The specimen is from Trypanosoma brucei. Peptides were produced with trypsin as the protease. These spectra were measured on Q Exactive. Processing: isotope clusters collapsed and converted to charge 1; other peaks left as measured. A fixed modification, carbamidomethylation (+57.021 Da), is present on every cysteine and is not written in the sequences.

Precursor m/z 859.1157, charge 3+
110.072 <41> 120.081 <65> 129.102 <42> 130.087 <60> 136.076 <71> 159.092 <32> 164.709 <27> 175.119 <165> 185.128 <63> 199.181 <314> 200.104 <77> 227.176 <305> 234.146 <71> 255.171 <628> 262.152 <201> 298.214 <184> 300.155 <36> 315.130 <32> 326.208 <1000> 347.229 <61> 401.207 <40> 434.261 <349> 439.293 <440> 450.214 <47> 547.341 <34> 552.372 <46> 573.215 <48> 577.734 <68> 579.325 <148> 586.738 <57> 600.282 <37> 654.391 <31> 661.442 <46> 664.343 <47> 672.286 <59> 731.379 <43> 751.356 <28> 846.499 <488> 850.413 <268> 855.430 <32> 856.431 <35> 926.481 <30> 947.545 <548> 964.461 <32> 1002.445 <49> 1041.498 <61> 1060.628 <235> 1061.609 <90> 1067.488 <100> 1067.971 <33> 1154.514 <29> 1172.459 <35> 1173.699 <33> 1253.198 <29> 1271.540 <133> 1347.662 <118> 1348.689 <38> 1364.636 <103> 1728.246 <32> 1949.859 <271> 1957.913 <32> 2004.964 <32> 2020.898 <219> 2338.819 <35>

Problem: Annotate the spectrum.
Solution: 234.15 y2 +SK, 347.23 y3 +L, 434.26 y4 +S, 547.34 y5 +L, 846.50 y8 +GEI, 947.55 y9 +T, 1060.63 y10 +L, 1173.70 y11 +I, 200.10 b2 +AQ, 315.13 b3 +D, 573.22 b5 +EE, 672.29 b6 +V, 129.10 y1-H2O, 130.09 y1-NH3, 1172.46 b12-H2O, 1271.54 b13-H2O, 300.16 int. GEI, 401.21 int. LTGE

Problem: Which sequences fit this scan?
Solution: AQDEEVGDGTTSVIILTGEILSLSK, probability 0.99

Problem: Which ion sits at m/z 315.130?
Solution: m/z 315.130 is due to b3, that is, the first 3 residues (AQD), charge 1+.

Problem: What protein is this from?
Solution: T-complex protein 1 subunit gamma (Tb08.28L1.90, Q57YZ8), residues 86 to 110.